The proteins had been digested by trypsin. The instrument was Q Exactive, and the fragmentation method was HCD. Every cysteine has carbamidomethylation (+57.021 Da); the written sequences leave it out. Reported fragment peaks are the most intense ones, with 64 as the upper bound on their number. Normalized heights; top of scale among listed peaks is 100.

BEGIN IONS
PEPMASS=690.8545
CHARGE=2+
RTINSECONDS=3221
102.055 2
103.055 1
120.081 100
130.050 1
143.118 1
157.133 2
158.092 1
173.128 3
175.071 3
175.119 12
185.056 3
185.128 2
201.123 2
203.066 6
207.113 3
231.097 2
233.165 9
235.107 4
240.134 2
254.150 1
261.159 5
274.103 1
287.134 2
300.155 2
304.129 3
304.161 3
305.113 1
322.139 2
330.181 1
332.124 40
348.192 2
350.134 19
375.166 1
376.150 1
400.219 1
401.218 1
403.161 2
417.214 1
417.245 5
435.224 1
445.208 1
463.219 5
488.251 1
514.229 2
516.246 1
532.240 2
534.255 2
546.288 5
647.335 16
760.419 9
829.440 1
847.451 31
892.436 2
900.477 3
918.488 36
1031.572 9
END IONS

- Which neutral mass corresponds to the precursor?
  The m/z less the proton mass (1.00728), all multiplied by 2, is 1379.694 Da.

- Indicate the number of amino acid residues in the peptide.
  Residues: 12.

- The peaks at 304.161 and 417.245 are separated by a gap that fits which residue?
  The separation is 113.084, consistent with leucine or isoleucine (L/I) at residue mass 113.084.

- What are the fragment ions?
  102.055 Imm-E; 120.081 Imm-F; 157.133 int(LA-CO); 158.092 y(1)-NH3; 173.128 int(SL-CO); 175.071 a(2); 175.119 y(1); 185.056 b(2)-H2O; 185.128 int(LA); 201.123 int(SL); 203.066 b(2); 207.113 int(SF-CO); 231.097 int(TE); 233.165 int(FL-CO); 235.107 int(SF); 261.159 int(FL); 287.134 y(2)-NH3; 304.161 y(2); 322.139 a(3); 330.181 int(SFL-H2O); 332.124 b(3)-H2O; 348.192 int(SFL); 350.134 b(3); 400.219 y(3)-NH3; 417.245 y(3); 435.224 a(4); 445.208 b(4)-H2O; 463.219 b(4); 516.246 b(5)-H2O; 534.255 b(5); 546.288 y(4); 647.335 y(5); 760.419 y(6); 829.440 y(7)-H2O; 847.451 y(7); 900.477 y(8)-H2O; 918.488 y(8); 1031.572 y(9)

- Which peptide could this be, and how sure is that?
  DSFLASLTEIER 99%

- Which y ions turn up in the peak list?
  y1, y2, y3, y4, y5, y6, y7, y8 and y9.